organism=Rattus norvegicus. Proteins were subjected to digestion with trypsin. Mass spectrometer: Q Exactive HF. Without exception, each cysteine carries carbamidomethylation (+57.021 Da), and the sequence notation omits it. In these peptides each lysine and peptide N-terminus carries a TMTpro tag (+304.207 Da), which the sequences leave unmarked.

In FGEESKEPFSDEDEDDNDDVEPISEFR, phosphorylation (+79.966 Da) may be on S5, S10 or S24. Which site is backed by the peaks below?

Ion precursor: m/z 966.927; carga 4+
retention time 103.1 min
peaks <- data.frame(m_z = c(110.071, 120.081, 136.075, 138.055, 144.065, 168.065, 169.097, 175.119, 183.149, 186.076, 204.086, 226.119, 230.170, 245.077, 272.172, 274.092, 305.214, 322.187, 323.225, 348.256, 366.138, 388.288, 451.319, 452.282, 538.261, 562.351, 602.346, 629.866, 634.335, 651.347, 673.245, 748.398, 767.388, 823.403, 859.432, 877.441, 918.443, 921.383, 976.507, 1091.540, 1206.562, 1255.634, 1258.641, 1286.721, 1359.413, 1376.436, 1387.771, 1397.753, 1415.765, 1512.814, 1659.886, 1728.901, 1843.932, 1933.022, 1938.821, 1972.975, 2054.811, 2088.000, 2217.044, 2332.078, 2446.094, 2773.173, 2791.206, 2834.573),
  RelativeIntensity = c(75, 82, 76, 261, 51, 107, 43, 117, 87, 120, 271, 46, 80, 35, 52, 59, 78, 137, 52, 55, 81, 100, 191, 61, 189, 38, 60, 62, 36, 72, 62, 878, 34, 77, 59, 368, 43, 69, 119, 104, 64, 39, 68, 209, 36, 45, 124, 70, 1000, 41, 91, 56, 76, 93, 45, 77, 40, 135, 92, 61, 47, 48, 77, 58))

Modification at S10 explains b6 at 1286.721, b7 at 1415.765 and b9 at 1659.886; modification at S5 does not. S10 fits y4 at 538.261, y7 at 877.441 and y8 at 976.507; the alternative, S24, fails to. Modification site S10, peptide FGEESKEPFS[+79.9663]DEDEDDNDDVEPISEFR.

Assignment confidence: 0.99
Matched peaks: 1415.765 = b7; 748.398 = y6; 877.441 = y7; 1286.721 = b6; 538.261 = y4; 322.187 = y2; 2088.000 = b13-H3PO4; 1387.771 = a7; 976.507 = y8; 175.119 = y1; 1091.540 = y9; 2217.044 = b14-H3PO4; 1659.886 = b9; 120.081 = immonium F; 305.214 = intact tag; 2791.206 = b19-H3PO4; 1972.975 = b12-H3PO4; 1843.932 = b11-H3PO4; 651.347 = y5; 1397.753 = b7-H2O; 1206.562 = y10; 2332.078 = b15-H3PO4; 452.282 = b1; 859.432 = y7-H2O; 1728.901 = b10-H3PO4; 226.119 = y3^2; 1512.814 = b8; 562.351 = int KE; 245.077 = int DE; 767.388 = b4